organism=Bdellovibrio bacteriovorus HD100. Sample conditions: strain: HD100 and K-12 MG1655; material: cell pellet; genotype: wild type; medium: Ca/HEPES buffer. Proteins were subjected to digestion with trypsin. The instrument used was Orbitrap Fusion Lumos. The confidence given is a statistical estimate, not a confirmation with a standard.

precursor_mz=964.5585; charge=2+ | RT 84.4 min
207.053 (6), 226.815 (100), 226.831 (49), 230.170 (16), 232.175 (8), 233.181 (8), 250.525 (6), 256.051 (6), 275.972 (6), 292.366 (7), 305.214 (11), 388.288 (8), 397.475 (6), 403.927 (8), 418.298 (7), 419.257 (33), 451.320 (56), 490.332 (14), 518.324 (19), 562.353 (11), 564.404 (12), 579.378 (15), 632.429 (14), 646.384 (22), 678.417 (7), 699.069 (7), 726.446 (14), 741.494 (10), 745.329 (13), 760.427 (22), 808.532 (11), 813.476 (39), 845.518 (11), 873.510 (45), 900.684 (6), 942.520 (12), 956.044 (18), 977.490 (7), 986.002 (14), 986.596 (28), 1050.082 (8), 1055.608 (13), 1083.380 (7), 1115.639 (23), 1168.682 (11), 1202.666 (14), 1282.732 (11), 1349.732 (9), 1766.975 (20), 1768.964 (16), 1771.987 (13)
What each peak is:
mz,ion
451.320,y1+ +K[TMTpro]
579.378,y2+ +Q
726.446,y3+ +F
813.476,y4+ +S
942.520,y5+ +E
1055.608,y6+ +L
1168.682,y7+ +L
1282.732,y8+ +N
419.257,b1+ +[TMTpro]-N
518.324,b2+ +V
646.384,b3+ +Q
760.427,b4+ +N
873.510,b5+ +L
986.596,b6+ +L
1115.639,b7+ +E
1202.666,b8+ +S
1349.732,b9+ +F
562.353,y2-NH3+
490.332,a2+
845.518,a5+
956.044,p-NH3++
305.214,tag ion
Best match: [TMTpro]-NVQNLLESFQK[TMTpro], 99%
Mass error: +0.0 ppm
Source protein: Putative actin-binding protein (Bd0697, Q6MPZ1)
Location: 31-41
Protein's organism: Bdellovibrio bacteriovorus